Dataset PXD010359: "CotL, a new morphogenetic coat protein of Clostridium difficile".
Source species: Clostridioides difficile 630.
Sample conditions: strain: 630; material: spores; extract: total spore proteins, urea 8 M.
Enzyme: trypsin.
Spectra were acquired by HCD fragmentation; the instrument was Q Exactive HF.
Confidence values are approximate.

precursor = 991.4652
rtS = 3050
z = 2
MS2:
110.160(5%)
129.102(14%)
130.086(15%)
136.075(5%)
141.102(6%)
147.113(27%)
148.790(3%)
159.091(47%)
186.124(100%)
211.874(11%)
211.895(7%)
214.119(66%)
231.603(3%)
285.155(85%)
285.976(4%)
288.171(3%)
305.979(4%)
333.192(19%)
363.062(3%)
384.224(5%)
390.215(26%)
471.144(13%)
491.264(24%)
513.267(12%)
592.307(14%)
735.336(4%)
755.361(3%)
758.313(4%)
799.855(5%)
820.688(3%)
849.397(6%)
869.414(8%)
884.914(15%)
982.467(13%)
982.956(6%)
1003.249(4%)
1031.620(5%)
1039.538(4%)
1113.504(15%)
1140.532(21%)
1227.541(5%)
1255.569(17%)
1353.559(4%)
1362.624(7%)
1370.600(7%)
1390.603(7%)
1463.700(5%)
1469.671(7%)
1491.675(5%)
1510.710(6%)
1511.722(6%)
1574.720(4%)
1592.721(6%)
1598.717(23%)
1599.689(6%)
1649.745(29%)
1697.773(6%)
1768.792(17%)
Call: (cam)-GVAVEVDDRDNYTTGWK
Match probability: 70%
Alternatives: -
Neutral mass: 1980.916 Da
Matched peaks:
186.124 a_2
285.155 b_3
214.119 b_2
159.091 immonium W
1649.745 b_15
147.113 y_1
390.215 y_3
491.264 y_4
1598.717 y_13
1140.532 y_9
333.192 y_2
1768.792 y_15
1255.569 y_10
884.914 y_15 2+
1113.504 b_10
130.086 y_1-NH3
592.307 y_5
129.102 y_1-H2O
982.467 p-H2O 2+
513.267 b_5
869.414 y_7
1390.603 b_12
1469.671 y_12
1370.600 y_11
1362.624 a_12
1592.721 b_14
1697.773 y_14
849.397 y_14 2+
982.956 p-NH3 2+
384.224 b_4
1491.675 b_13
136.075 immonium Y
799.855 y_13 2+
1227.541 b_11
1574.720 b_14-H2O
735.336 y_12 2+
1353.559 y_11-NH3
755.361 y_6